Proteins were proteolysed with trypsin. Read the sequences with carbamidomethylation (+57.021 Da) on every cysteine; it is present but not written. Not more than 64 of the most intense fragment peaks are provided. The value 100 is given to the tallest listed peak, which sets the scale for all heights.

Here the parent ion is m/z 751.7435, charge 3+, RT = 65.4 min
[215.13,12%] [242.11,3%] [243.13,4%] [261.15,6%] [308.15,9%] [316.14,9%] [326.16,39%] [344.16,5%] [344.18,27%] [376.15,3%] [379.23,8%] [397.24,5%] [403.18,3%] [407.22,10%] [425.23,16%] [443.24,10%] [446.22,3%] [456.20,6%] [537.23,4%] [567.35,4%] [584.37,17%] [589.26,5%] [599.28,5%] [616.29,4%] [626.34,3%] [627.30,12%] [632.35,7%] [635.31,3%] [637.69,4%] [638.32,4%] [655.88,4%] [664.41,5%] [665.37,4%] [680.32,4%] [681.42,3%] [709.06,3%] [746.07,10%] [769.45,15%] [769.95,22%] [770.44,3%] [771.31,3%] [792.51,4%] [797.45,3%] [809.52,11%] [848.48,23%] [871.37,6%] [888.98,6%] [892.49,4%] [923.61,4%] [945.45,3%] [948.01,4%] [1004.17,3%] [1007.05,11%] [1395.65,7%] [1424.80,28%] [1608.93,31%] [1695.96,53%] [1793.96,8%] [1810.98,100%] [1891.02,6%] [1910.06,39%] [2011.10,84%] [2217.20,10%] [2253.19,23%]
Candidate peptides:
#1 EITVDSALNDATTLPKPILNK | very strong
Mods: none; Elemental formula: C99H169N25O34; Mass error: -7.9 ppm; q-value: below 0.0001; Order taken from the database: E1-I2, D10-L14, P15-K16, P17-L19, N20-K21
Fragment annotation:
- 243.13: b2
- 261.15: y2
- 326.16: b3-H2O
- 344.18: b3
- 425.23: b4-H2O
- 443.24: b4
- 567.35: y5-NH3
- 584.37: y5
- 627.30: b6-H2O
- 655.88: y12^2+
- 746.07: parent-NH3^3+
- 769.45: y14^2+
- 769.95: y14^2+ isotope
- 792.51: y7-NH3
- 809.52: y7
- 848.48: y16^2+
- 1424.80: y13
- 1608.93: y15
- 1695.96: y16
- 1793.96: y17-NH3
- 1810.98: y17
- 1910.06: y18
- 2011.10: y19